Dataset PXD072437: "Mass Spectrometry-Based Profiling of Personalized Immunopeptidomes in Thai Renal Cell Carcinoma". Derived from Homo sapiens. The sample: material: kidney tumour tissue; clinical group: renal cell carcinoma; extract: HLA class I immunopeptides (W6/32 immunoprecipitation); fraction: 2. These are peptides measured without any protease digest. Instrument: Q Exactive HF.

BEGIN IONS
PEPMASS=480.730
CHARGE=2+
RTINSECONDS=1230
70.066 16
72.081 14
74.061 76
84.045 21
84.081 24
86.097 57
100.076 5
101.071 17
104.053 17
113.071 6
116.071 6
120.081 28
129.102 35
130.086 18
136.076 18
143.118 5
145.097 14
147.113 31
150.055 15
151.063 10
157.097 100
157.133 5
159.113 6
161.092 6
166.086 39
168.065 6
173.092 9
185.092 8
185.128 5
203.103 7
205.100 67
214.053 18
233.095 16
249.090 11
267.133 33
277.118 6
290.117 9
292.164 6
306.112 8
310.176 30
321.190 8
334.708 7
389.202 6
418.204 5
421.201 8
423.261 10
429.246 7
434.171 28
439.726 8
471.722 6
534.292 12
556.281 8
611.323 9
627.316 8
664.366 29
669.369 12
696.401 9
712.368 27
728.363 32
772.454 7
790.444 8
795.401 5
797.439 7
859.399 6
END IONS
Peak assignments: 147.11 is y1 +K, 310.18 is y2 +Y, 423.26 is y3 +L, 627.32 is y5 +GM(ox), 728.36 is y6 +T, 859.40 is y7 +M, 233.10 is b2 +TM, 129.10 is y1-H2O, 130.09 is y1-NH3, 292.16 is y2-H2O, 664.37 is y6-CH4SO, 795.40 is y7-CH4SO, 421.20 is y7-H2O++, 74.06 is a1, 205.10 is a2, 471.72 is precursor-H2O++, 290.12 is internal-MTG, 306.11 is internal-TGM(ox), 84.08 is imm. K-NH3, 86.10 is imm. L/I, 104.05 is imm. M, 136.08 is imm. Y
Leading candidate: TMTGM(ox)LYK (high) / TM(ox)TGMLYK (very low)
The site of the modification is ambiguous.
Elemental formula: C41H69N9O13S2
Calculated mass: 959.4456 Da
Explained intensity: 47%
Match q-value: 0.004
Precursor neutral mass: 959.445 Da
Residues whose order the peaks leave open: G4-M5